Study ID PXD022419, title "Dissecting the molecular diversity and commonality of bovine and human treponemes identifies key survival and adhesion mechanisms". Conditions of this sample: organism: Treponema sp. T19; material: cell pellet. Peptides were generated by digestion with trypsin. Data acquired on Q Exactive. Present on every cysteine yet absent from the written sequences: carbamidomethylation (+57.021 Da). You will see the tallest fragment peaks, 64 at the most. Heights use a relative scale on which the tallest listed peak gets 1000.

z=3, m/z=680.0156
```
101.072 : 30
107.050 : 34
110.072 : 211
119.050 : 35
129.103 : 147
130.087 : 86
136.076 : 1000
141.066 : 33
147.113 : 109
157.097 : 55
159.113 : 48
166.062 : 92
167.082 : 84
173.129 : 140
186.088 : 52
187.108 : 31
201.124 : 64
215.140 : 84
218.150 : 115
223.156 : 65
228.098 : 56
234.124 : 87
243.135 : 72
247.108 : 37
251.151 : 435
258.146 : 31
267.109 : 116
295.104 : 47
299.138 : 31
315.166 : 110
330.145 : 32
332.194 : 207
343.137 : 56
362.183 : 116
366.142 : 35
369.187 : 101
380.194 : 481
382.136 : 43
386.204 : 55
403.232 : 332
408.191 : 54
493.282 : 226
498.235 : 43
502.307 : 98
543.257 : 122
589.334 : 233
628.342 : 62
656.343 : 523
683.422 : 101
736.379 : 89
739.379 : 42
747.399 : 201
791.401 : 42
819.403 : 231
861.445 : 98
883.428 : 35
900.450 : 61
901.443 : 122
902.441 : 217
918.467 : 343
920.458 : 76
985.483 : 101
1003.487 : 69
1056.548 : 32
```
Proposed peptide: LHELYYTTVGNGTSVANAK
Est. probability: 99%
Calculated mass: 2037.0167 Da
Matched intensity: 81%
Cleavages seen: 15 of 18
Source protein: Glycine/betaine/sarcosine/D-proline reductase family selenoprotein B (HMPREF9195_00486, A0AA87TFR0)
Position in protein: 304-322
Explained peaks: 110.072 Imm-H, 129.103 y1-H2O, 130.087 y1-NH3, 136.076 Imm-Y, 147.113 y1, 157.097 internal VG, 159.113 internal SV-CO, 186.088 internal AN, 187.108 internal SV, 201.124 y2-NH3, 215.140 internal EL-CO, 218.150 y2, 223.156 a2, 243.135 internal EL, 251.151 b2, 258.146 internal TVG, 267.109 internal HE, 315.166 y3-NH3, 330.145 internal GNGT, 332.194 y3, 362.183 b3-H2O, 380.194 b3, 386.204 y4-NH3, 403.232 y4, 493.282 b4, 502.307 y5, 543.257 internal HELY, 589.334 y6, 656.343 b5, 747.399 y8, 819.403 b6, 861.445 y9, 900.450 y10-H2O, 901.443 y10-NH3, 902.441 b7-H2O, 918.467 y10, 920.458 b7, 1003.487 b8-H2O